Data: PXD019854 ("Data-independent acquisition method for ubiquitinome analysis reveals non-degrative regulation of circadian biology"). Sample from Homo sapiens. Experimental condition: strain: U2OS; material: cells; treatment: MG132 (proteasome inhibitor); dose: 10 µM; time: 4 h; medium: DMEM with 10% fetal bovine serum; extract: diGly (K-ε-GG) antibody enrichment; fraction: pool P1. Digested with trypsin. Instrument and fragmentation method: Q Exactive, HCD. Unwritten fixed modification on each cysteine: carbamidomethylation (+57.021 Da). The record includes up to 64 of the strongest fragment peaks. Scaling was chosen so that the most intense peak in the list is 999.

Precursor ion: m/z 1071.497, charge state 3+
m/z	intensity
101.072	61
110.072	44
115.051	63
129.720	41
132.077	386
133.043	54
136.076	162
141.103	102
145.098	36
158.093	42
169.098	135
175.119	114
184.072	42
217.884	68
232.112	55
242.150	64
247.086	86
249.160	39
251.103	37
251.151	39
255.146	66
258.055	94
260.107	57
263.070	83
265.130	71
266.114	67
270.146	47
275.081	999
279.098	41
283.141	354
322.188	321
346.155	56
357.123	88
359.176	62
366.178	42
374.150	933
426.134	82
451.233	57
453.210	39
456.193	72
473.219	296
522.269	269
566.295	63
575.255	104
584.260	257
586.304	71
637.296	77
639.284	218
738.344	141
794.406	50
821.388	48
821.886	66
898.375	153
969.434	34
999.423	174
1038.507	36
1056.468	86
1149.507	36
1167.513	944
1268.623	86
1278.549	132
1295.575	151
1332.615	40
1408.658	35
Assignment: NCVVLSDIHIDIM[+15.9949]DYIQPATCTDAEFR 99%
Elemental formula: C137H214N36O47S3
Explained intensity: 82%
Bond coverage: 17 of 26
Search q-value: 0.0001
Protein: Coatomer subunit beta (COPB1, P53618)
Residues: 815-841
Species: Homo sapiens
Precursor neutral mass: 3211.469 Da
Assigned peaks: 175.119 = y1, 322.188 = y2, 451.233 = y3, 522.269 = y4, 637.296 = y5, 738.344 = y6, 898.375 = y7, 999.423 = y8, 1167.513 = y10, 584.260 = y10²⁺, 1295.575 = y11, 1408.658 = y12, 275.081 = b2, 374.150 = b3, 473.219 = b4, 586.304 = b5, 1038.507 = b9, 821.388 = b14²⁺, 158.093 = y1-NH3, 1149.507 = y10-H2O, 575.255 = y10-H2O²⁺, 1278.549 = y11-NH3, 639.284 = y11-H2O²⁺, 258.055 = b2-NH3, 357.123 = b3-NH3, 456.193 = b4-NH3, 247.086 = a2, 346.155 = a3, 141.103 = internal-PA-CO, 169.098 = internal-PA, 232.112 = internal-CV-CO, 242.150 = internal-IQ, 251.103 = internal-DY-CO, 251.151 = internal-IH, 260.107 = internal-CV, 263.070 = internal-M[+15.9949]D, 270.146 = internal-PAT, 279.098 = internal-DY, 359.176 = internal-CVV, 366.178 = internal-DIH, 426.134 = internal-M[+15.9949]DY, 453.210 = internal-SDIH, 101.072 = immonium Q, 110.072 = immonium H, 133.043 = immonium C(cam), 136.076 = immonium Y, 821.886 = b14²⁺ 13C